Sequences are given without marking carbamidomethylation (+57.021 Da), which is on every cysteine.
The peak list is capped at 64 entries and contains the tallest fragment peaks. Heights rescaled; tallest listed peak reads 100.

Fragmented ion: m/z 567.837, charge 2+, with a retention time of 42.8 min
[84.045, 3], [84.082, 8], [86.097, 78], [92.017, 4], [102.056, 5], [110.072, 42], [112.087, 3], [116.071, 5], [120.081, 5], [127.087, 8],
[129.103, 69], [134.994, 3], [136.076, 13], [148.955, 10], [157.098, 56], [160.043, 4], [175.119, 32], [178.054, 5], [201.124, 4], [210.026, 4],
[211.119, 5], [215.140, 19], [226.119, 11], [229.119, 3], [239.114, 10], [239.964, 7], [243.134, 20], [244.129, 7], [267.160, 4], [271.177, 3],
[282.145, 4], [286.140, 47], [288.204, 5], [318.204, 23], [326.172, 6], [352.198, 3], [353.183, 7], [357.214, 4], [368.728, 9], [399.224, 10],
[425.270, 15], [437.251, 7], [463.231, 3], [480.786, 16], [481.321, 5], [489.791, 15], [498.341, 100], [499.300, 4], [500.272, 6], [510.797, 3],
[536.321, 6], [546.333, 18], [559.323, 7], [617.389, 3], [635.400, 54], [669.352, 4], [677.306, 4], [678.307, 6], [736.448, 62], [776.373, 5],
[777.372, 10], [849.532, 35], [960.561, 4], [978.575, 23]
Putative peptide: (+43.01)-IELTHPLIR
Match confidence: 0.60
Alternatives: (+43.01)-IELTHPLLR - 0.30
These differ only by I and L, which have the same mass.
Precursor neutral mass: 1133.659 Da
Labelled peaks under the best match: y1 at 175.119, y2 at 288.204, y4 at 498.341, y5 at 635.400, y5^2 at 318.204, y6 at 736.448, y6^2 at 368.728, y7 at 849.532, y7^2 at 425.270, y8 at 978.575, y8^2 at 489.791, b1 at 157.098, b2 at 286.140, b3 at 399.224, b4 at 500.272, b8 at 960.561, y2-NH3 at 271.177, a1 at 129.103, precursor-NH3^2 at 559.323, TH-CO internal at 211.119, LT internal at 215.140, TH internal at 239.114, EL internal at 243.134, LTH internal at 352.198, imm E-H2O at 84.045, imm L/I at 86.097, imm E at 102.056, imm H at 110.072, imm R-NH3 at 112.087

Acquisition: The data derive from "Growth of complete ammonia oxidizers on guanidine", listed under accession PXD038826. The sample comes from Candidatus Nitrospira inopinata. The sample was digested using trypsin. Fragmentation was carried out by HCD, with Q Exactive HF as the instrument.